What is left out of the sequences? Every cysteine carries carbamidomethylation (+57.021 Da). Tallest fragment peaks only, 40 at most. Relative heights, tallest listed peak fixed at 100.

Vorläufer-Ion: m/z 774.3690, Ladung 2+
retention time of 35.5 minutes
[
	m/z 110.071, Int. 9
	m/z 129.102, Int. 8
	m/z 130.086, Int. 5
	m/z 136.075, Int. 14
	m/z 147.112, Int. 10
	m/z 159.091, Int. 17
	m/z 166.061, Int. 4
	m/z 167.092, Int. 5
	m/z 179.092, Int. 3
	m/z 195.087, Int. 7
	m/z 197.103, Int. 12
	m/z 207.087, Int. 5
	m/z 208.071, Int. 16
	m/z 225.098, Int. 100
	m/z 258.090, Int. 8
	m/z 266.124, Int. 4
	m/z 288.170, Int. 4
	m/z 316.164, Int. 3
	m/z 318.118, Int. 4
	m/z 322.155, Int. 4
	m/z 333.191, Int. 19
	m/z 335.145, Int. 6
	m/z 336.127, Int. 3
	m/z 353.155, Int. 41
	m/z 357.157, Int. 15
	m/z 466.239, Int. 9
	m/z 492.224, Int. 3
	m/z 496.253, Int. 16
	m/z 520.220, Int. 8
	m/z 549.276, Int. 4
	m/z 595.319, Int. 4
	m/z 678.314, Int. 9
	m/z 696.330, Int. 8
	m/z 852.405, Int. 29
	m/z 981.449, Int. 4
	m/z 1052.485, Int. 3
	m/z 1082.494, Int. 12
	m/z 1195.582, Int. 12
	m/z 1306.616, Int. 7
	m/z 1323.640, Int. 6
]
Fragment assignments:
mz,ion
147.112,y1
333.191,y2
496.253,y3
595.319,y4
852.405,y6
981.449,y7
1082.494,y8
1195.582,y9
1323.640,y10
225.098,b2
353.155,b3
466.239,b4
696.330,b6
1052.485,b9
129.102,y1-H2O
130.086,y1-NH3
316.164,y2-NH3
1306.616,y10-NH3
207.087,b2-H2O
335.145,b3-H2O
336.127,b3-NH3
549.276,b5-H2O
678.314,b6-H2O
197.103,a2
258.090,internal-PC
266.124,internal-HQ
357.157,internal-PCV
520.220,internal-PCVY
110.071,immonium H
136.075,immonium Y
159.091,immonium W
Ranked matches:
* SHQLTEPCVYWK (confidence 0.99)
Monoisotopic mass: 1546.7238 Da
Explained intensity: 89%
Protein: Clathrin heavy chain linker core motif domain-containing protein (PTTT1_LOCUS16091, A0A8J9S407)
Residues: 84-95

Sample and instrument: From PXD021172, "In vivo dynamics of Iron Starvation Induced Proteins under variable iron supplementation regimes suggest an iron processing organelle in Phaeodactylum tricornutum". This one is from Phaeodactylum tricornutum. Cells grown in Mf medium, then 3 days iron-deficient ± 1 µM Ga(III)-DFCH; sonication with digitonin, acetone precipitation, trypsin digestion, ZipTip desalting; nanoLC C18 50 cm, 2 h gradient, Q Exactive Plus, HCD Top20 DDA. Sample conditions: material: cells. The protease here was trypsin. Tandem mass spectra were obtained on Q Exactive Plus.